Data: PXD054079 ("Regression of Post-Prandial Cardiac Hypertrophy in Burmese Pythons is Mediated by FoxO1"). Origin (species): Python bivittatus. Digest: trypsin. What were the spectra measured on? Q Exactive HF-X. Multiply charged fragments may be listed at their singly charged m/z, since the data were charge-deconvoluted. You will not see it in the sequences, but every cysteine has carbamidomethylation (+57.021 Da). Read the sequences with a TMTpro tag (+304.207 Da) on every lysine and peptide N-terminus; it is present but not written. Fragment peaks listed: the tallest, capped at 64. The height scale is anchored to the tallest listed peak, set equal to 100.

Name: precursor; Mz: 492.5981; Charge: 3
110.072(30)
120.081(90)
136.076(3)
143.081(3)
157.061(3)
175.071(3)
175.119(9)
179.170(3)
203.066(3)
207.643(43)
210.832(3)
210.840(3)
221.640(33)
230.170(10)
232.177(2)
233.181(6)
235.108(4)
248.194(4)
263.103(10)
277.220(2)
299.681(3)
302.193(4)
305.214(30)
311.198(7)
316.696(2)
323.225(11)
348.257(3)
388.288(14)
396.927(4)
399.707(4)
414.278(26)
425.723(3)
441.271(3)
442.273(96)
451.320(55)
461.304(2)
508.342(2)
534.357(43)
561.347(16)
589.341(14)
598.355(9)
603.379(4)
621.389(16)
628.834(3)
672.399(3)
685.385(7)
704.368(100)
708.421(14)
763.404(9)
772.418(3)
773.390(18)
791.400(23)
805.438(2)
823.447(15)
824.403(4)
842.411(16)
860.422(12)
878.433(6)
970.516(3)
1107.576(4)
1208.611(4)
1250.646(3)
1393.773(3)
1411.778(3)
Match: HFDSSM(+15.99)K [confident, 99%]
Mods: oxidation on M6
Elemental formula: C52[13C]14H104N12[15N]4O19S
Precursor error: -0.7 ppm
Matched intensity: 78%
Bond coverage: 6 of 6
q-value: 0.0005
Protein's organism: Python bivittatus
Peak assignments:
ion	m/z
immonium H	110.07
immonium F	120.08
int SS-H2O	157.06
int SS	175.07
int DS	203.07
b1++	221.64
int FD-CO	235.11
int FD	263.10
y2++	299.68
whole tag	305.21
a1	414.28
b1	442.27
y1	451.32
y2-CH4SO	534.36
a2	561.35
b2	589.34
y2	598.36
y3-CH4SO	621.39
y3	685.39
b3	704.37
y4-CH4SO	708.42
a4	763.40
y4	772.42
b4-H2O	773.39
b4	791.40
y5-CH4SO	823.45
b5-H2O	860.42
b5	878.43
y6-CH4SO	970.52